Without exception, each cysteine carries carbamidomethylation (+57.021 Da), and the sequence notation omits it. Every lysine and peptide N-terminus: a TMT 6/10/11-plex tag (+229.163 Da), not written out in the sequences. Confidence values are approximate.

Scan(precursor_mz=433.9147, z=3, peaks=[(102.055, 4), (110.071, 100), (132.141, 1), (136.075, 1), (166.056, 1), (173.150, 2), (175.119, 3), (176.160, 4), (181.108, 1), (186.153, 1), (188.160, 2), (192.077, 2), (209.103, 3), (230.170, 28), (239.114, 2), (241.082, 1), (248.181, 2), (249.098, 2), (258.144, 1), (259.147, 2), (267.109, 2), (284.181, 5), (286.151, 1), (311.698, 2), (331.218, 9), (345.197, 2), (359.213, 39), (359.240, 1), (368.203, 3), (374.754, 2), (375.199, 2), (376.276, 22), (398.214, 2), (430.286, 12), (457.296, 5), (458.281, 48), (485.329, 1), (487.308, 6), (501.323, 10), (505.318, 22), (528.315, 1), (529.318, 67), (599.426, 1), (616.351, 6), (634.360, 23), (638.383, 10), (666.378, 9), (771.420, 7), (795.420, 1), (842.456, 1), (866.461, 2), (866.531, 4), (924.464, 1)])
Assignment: EVAHEEK
Conf.: 0.99
Modified residues: only the fixed ones; Calculated monoisotopic mass: 1298.7236 Da; Share of listed intensity explained: 89%; Bonds covered: 6 of 6; Precursor neutral mass: 1298.722 Da; Order not shown by the fragments: none
Fragment annotation:
110.071 → immonium H
529.318 → b3
458.281 → b2
359.213 → b1
230.170 → tag ion
634.360 → y3
505.318 → y2
376.276 → y1
430.286 → a2
638.383 → a4
501.323 → a3
331.218 → a1
666.378 → b4
771.420 → y4
616.351 → y3-H2O
487.308 → y2-H2O
102.055 → immonium E
209.103 → internal AH
398.214 → b5 2+
267.109 → internal HE
249.098 → internal HE-H2O
239.114 → internal HE-CO
181.108 → internal AH-CO
795.420 → b5
924.464 → b6
842.456 → y5

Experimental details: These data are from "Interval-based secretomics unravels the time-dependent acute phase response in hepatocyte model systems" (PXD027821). The biological source of the sample is Homo sapiens. The sample: material: secretome (cell culture supernatant). Digestion protease: trypsin. Spectrometer: Q Exactive.